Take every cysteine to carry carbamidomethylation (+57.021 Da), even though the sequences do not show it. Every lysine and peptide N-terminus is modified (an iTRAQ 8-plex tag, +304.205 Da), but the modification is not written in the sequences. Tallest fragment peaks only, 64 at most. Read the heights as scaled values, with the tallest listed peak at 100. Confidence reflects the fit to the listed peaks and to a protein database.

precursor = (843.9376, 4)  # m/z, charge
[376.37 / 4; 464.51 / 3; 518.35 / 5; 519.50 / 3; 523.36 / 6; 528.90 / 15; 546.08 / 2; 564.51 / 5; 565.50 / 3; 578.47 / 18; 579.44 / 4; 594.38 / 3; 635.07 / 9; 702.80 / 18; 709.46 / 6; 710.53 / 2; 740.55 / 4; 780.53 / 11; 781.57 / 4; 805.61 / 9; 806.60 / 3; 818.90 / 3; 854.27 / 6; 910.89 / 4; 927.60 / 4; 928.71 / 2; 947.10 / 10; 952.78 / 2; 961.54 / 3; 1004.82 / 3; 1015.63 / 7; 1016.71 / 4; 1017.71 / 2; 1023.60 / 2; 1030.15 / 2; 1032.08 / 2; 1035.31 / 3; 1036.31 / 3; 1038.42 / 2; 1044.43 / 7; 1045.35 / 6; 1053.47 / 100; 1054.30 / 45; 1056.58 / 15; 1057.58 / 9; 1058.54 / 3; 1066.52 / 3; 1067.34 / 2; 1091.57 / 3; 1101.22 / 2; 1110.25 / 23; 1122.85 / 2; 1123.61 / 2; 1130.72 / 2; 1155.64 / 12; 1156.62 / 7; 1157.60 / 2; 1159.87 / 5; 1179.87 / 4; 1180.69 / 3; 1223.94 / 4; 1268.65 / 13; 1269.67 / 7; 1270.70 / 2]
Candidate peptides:
* AFADAM(+15.99)EVIPSTLAENAGLNPISTVTELR with a sodium ion in place of a proton (+21.982 Da) (unlocalised) [high]
Annotation:
b1 376.37
y4 518.35
b2 523.36
b7++ 528.90
b8++ 578.47
b3 594.38
b9++ 635.07
b4 709.46
b4 iso1 710.53
b5 780.53
b5 iso1 781.57
y7 805.61
y7 iso1 806.60
b6 927.60
b6 iso1 928.71
y9 1015.63
y9 iso1 1016.71
y20++ 1053.47
b7 1056.58
b7 iso1 1057.58
b8 1155.64
b8 iso1 1156.62
b9 1268.65
b9 iso1 1269.67

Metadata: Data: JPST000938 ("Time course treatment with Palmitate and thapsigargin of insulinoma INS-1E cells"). The sample was taken from Rattus rattus. The sample: material: INS-1E insulinoma cells; strain: INS-1E. The enzyme used for digestion was trypsin. Precursors were fragmented using CID; instrument: LTQ Orbitrap Velos. The fragment scans are low resolution (about ±0.5 m/z).